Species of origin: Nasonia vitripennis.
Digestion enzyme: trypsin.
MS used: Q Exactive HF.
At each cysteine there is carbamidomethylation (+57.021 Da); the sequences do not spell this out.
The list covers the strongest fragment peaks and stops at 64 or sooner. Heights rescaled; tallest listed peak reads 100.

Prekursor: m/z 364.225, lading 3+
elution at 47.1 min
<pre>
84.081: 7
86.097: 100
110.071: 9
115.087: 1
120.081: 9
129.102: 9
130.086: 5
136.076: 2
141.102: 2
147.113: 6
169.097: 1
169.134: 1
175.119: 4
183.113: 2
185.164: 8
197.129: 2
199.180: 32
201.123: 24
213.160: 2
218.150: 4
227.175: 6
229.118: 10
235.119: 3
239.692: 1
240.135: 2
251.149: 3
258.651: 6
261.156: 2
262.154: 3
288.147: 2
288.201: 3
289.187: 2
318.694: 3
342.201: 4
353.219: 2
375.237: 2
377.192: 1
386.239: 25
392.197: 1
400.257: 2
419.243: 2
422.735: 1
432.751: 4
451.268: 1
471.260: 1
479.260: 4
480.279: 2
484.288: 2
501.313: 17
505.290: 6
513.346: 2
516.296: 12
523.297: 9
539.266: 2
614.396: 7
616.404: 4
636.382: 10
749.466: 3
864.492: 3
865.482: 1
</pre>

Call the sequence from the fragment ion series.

The neutral mass of the precursor (m/z 364.225, 3+) is 1089.653 Da.

y ladder as read from the C-terminus, with water plus a proton (19.018) as the base:
y1 147.113: +128.095 = K
y2 218.150: +71.037 = A
y3 289.187: +71.037 = A
y4 386.239: +97.052 = P
y5 523.297: +137.058 = H
y6 636.382: +113.085 = L/I
y7 749.466: +113.084 = L/I
y8 864.492: +115.026 = D
Step from the final y ion to the whole peptide (MH+): 226.17 = maybe L/I + L/I

From a start of one proton (1.007), the b ions read from the N-terminal end:
b2 227.175: +226.168 = maybe L/I + L/I
b3 342.201: +115.026 = D

Partial sequence: <226.168>DLLHPAAK. Leu and Ile weigh the same, so both are written L.

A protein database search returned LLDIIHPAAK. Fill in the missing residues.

LL accounts for the 226.168 gap (calc. 226.168).
Whole peptide: calculated 1089.655 Da, measured 1089.653.

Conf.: 99%
Ions assigned: 84.081 = K-NH3 immonium | 86.097 = L/I immonium | 110.071 = H immonium | 129.102 = y1-H2O | 130.086 = y1-NH3 | 141.102 = int PA-CO | 147.113 = y1 | 169.097 = int PA | 199.180 = a2 | 201.123 = y2-NH3 | 218.150 = y2 | 227.175 = b2 | 229.118 = int LD | 235.119 = int HP | 240.135 = int PAA | 251.149 = int IH | 262.154 = y5^2 | 289.187 = y3 | 318.694 = y6^2 | 342.201 = b3 | 353.219 = b6^2 | 375.237 = y7^2 | 377.192 = int HPAA | 386.239 = y4 | 432.751 = y8^2 | 479.260 = int DIIH | 523.297 = y5 | 636.382 = y6 | 749.466 = y7 | 864.492 = y8